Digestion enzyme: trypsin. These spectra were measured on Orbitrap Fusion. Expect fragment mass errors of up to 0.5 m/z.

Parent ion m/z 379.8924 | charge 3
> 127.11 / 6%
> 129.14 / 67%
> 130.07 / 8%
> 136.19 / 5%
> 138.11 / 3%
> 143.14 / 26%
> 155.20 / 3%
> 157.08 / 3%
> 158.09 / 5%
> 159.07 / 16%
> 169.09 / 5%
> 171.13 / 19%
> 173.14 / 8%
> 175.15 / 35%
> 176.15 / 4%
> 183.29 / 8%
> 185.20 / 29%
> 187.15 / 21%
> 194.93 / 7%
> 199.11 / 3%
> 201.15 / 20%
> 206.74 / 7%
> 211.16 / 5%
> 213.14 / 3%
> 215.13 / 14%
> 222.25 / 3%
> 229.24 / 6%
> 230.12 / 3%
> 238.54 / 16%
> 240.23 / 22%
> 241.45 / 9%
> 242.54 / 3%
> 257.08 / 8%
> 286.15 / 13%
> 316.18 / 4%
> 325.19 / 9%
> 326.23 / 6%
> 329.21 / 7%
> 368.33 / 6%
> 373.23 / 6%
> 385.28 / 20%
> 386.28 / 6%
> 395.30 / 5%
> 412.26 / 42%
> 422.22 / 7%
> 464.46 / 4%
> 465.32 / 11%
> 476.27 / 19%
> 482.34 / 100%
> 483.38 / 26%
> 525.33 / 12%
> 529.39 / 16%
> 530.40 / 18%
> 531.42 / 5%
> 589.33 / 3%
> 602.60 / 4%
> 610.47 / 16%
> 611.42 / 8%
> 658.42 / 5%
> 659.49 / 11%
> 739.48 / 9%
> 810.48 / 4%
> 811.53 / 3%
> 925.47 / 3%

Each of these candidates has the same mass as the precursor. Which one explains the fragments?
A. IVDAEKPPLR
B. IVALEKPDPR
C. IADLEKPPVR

A
Count of matched b and y ions: 9 for A, 6 for B and 3 for C.

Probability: 99%
Interpreted peaks:
158.09 → y1-NH3+
175.15 → y1+
185.20 → a2+
213.14 → b2+
385.28 → y3+
386.28 → y3+ isotope
465.32 → y4-NH3+
482.34 → y4+
483.38 → y4+ isotope
610.47 → y5+
611.42 → y5+ isotope
739.48 → y6+
810.48 → y7+
925.47 → y8+